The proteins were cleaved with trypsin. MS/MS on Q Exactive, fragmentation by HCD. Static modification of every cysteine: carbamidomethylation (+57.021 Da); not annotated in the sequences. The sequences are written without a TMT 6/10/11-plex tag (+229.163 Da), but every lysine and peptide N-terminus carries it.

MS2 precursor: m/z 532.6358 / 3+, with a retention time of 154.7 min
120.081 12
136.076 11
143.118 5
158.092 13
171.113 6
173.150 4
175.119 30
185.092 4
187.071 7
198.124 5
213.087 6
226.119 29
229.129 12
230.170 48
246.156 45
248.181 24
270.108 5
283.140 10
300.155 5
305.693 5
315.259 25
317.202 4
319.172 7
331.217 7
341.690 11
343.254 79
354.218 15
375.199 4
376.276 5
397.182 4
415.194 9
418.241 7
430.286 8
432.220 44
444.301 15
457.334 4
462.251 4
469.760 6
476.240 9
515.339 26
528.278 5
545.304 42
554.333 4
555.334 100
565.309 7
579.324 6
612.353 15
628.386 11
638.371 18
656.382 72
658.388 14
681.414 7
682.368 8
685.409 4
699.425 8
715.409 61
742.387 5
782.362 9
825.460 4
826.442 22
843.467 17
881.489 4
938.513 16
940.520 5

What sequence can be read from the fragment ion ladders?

For precursor m/z 532.6358 and charge 3+: neutral mass 1594.886 Da.

Starting from water plus a proton (19.018), the y series reads from the C-terminus:
y1 175.119: +156.101 = R
y2 246.156: +71.037 = A
y3 375.199: +129.043 = E
y4 432.220: +57.021 = G
y5 545.304: +113.084 = L/I
y6 658.388: +113.084 = L/I
y7 715.409: +57.021 = G
y8 843.467: +128.058 = Q
y9 940.520: +97.053 = P
How far from the last y ion to MH+? 655.37 = residues not identified by this step

b series, N-terminal end first, starting from the mass of a proton (1.007):
b1 343.254: +342.247 = L/I with the terminal +229.16
b3 555.334: +212.080 = perhaps D + P (order unknown)
b4 656.382: +101.048 = T
b6 881.489: +225.107 = perhaps P + Q (order unknown)
b7 938.513: +57.024 = G

So far the sequence reads L[212.080 Da]TPQGLLGEAR, with masses in place of the unread parts. Read L as L or I.

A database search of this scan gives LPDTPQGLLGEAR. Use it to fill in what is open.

PD weighs 212.080, for the gap of 212.080.
Whole peptide: calculated 1594.888 Da, measured 1594.886.

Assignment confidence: 99%
Peaks accounted for: 143.118 = int GL-CO; 158.092 = y1-NH3; 171.113 = int GL; 175.119 = y1; 185.092 = int PD-CO; 187.071 = int GE; 198.124 = int PQ-CO; 213.087 = int PD; 226.119 = int PQ; 229.129 = y2-NH3; 230.170 = intact tag; 246.156 = y2; 283.140 = int PQG; 300.155 = int LGE; 315.259 = a1; 343.254 = b1; 375.199 = y3; 415.194 = y4-NH3; 432.220 = y4; 462.251 = y9-NH3++; 528.278 = y5-NH3; 545.304 = y5; 555.334 = b3; 628.386 = a4; 638.371 = b4-H2O; 656.382 = b4; 658.388 = y6; 715.409 = y7; 825.460 = y8-H2O; 826.442 = y8-NH3; 843.467 = y8; 881.489 = b6; 938.513 = b7; 940.520 = y9